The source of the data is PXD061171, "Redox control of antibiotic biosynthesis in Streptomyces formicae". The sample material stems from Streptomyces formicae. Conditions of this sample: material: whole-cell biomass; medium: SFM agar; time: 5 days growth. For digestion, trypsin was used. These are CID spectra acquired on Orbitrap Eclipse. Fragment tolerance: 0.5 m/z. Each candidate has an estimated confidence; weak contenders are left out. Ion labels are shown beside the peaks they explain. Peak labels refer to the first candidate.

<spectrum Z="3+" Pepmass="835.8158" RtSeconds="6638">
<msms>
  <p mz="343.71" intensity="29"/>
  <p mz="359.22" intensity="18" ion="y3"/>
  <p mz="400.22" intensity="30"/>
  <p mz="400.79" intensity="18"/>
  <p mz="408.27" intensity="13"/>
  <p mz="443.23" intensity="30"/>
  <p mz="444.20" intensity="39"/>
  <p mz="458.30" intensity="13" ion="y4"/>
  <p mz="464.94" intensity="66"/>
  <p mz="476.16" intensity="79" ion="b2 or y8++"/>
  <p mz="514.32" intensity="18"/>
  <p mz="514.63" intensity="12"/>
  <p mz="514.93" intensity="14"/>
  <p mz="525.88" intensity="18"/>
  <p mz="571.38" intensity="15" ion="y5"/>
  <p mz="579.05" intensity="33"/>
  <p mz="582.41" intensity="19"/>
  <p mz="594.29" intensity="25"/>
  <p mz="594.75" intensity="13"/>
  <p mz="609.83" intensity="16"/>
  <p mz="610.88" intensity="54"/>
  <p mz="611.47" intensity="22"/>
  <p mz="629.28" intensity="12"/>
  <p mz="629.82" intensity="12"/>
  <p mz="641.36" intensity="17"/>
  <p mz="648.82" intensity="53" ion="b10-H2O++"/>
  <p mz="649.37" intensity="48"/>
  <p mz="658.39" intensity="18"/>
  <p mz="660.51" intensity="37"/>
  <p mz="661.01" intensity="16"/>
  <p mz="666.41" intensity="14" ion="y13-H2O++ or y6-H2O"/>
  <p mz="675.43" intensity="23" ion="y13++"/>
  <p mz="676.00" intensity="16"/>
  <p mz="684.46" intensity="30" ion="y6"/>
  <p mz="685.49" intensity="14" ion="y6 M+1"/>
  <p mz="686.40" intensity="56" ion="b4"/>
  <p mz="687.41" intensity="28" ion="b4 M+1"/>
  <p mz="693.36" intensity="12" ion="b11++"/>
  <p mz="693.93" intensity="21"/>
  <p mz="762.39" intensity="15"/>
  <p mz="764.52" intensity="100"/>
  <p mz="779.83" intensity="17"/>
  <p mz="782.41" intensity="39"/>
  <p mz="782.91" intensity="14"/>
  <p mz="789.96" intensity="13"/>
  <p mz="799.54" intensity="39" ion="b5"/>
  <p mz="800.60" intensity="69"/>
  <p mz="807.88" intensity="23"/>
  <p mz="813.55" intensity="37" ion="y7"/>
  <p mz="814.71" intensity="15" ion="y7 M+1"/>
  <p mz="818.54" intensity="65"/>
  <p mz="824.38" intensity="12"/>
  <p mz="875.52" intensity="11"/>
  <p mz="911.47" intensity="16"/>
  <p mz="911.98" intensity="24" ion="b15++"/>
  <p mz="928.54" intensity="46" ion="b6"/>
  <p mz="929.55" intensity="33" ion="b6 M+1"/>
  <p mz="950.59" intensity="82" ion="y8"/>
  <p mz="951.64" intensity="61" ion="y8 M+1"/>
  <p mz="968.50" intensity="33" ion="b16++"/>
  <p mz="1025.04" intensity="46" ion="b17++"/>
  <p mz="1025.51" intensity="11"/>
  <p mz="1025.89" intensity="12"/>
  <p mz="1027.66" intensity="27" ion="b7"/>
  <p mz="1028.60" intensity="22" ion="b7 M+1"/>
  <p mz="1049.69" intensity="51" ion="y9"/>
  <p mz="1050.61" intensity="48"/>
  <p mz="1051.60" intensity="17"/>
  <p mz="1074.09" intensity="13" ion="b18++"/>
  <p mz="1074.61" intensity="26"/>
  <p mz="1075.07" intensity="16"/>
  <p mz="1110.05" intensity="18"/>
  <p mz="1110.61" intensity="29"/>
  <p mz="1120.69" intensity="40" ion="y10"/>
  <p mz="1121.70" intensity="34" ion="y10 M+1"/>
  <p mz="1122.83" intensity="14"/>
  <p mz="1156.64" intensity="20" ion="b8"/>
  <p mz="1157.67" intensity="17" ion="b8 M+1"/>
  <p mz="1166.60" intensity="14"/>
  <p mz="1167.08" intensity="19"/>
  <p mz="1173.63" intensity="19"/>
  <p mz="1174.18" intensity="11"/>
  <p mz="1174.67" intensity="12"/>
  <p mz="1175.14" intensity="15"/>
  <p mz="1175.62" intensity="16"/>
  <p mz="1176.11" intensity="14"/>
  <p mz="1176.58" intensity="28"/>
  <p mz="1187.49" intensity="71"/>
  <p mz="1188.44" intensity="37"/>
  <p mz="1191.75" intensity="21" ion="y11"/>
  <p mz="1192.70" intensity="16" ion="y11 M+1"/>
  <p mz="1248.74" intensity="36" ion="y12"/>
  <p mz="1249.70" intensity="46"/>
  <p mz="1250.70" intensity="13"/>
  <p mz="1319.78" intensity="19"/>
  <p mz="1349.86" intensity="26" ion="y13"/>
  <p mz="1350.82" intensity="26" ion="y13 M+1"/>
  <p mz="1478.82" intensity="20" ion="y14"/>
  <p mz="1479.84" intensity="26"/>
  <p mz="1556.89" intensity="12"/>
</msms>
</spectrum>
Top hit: (+304.21)-GNPLLEVETGAAVHELLVALR (secure, 99%)
Modified residues: a TMTpro tag on the N-terminus
Molecular formula: C106[13C]7H190N28[15N]2O33
Intensity explained: 41%
Backbone bonds with an ion: 15 of 20
Taxon: Streptomyces formicae
Order not fixed by the main ion series: G1-L4, A19-R21